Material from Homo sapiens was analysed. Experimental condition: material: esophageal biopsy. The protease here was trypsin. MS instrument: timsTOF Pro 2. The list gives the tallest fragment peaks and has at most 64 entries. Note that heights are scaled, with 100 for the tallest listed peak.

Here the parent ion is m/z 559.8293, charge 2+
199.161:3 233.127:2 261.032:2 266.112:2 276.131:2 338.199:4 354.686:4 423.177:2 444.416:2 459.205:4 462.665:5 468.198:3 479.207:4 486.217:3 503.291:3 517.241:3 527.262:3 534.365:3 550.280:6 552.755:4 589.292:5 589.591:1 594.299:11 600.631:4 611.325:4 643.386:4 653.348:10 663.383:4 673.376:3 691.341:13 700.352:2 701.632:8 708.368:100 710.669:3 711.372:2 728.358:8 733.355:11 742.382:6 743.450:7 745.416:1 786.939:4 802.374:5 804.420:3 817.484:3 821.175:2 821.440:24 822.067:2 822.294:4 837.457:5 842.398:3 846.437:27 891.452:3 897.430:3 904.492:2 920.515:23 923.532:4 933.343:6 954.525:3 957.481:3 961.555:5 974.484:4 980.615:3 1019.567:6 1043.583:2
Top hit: VVVIPYVSSR
Assignment confidence: strong, 90%
PTMs: none | Chemical formula: C52H87N13O14 | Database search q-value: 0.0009 | Protein's organism: Homo sapiens
Peak annotations:
y6^2: 354.686
y5-NH3: 594.299
y5: 611.325
y6-NH3: 691.341
y6: 708.368
y7-NH3: 804.420
y7: 821.440
y8: 920.515